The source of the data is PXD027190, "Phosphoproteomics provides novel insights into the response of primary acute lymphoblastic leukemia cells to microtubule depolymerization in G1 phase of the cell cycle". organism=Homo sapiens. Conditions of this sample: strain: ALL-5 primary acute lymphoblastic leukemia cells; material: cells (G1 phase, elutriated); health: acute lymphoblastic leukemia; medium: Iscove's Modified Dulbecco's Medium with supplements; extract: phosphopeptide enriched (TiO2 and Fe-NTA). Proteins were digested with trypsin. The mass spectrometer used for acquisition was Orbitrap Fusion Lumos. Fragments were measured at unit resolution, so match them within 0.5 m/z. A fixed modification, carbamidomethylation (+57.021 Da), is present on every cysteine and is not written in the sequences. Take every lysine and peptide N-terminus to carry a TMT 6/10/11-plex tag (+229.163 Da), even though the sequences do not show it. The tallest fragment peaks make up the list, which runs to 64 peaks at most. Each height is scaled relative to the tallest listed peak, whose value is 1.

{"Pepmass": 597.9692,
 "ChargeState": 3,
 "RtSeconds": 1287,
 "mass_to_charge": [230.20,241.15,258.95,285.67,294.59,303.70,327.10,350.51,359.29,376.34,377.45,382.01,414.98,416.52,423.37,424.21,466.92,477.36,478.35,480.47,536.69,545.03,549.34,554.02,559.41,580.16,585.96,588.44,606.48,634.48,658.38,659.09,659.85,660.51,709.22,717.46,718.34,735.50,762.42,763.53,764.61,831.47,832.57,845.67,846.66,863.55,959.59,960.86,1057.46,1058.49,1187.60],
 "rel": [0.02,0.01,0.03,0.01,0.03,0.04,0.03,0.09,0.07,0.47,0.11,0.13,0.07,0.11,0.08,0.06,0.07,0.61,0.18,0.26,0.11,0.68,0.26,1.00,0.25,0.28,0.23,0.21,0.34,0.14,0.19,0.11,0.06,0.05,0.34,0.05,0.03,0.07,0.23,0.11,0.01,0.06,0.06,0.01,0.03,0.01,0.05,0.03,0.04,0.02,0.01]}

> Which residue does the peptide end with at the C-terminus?
Residue: lysine (K).

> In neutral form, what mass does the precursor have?
Neutral mass = 3 × (m/z − 1.00728) = 1790.886 Da.

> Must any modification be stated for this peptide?
Yes, as follows: phosphorylation on S5.

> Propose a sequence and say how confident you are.
#1 YQLQS(ph)QEETK [confident]

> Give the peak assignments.
376.34 y1
477.36 y2
303.70 y3(2+)
735.50 y4
863.55 y5
580.16 y7(2+)
634.48 b3
762.42 b4
382.01 b4(2+)
1057.46 b6
658.38 b8(2+)
709.22 b9(2+)
359.29 y1-NH3
588.44 y3-H2O
717.46 y4-H2O
423.37 y5-H2O(2+)
466.92 y6-H3PO4(2+)
831.47 b5-H3PO4
416.52 b5-H3PO4(2+)
959.59 b6-H3PO4
480.47 b6-H3PO4(2+)
545.03 b7-H3PO4(2+)
606.48 y3 or a3
377.45 y1+i
478.35 y2+i
763.53 b4+i
1058.49 b6+i

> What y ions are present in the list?
y1, y2, y3, y4, y5 and y7.